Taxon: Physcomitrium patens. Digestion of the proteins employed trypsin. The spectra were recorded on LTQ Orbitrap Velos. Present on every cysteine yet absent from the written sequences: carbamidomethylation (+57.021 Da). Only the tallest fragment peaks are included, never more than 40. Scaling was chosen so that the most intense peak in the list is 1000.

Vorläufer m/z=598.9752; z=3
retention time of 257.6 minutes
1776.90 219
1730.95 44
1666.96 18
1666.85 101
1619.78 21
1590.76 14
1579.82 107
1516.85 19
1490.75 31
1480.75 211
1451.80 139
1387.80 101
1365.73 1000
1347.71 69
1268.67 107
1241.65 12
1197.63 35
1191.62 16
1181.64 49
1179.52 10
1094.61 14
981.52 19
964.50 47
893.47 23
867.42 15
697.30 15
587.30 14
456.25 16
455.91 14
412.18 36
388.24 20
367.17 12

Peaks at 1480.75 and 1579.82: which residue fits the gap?
The residue matching the gap of 99.07 is valine (V), residue mass 99.07.

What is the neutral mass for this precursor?
The calculation (m/z − 1.00728) × 3 returns 1793.904 Da.

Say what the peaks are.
{"388.24": "y3", "412.18": "b4-H2O", "456.25": "internal-PSSIA", "867.42": "b9-H2O", "893.47": "y7-NH3", "964.50": "y8-NH3", "981.52": "y8", "1094.61": "y9", "1181.64": "y10", "1268.67": "y11", "1347.71": "y12-H2O", "1365.73": "y12", "1480.75": "y13", "1579.82": "y14", "1666.85": "y15"}

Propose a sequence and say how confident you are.
QSVDPSSIAFLFDGRR, probability 99%

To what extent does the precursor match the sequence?
That is an error of -1.3 ppm, since the calculated m/z is 598.9760.

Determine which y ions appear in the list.
y3, y8, y9, y10, y11, y12, y13, y14 and y15.

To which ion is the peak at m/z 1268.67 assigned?
The ion at m/z 1268.67 is y11, corresponding to the last 11 residues (SSIAFLFDGRR), charge 1+.

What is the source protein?
Ubiquitin-like domain-containing protein (LOC112283073, A0A2K1KF50), residues 164 to 179 (shared; other genes: 1).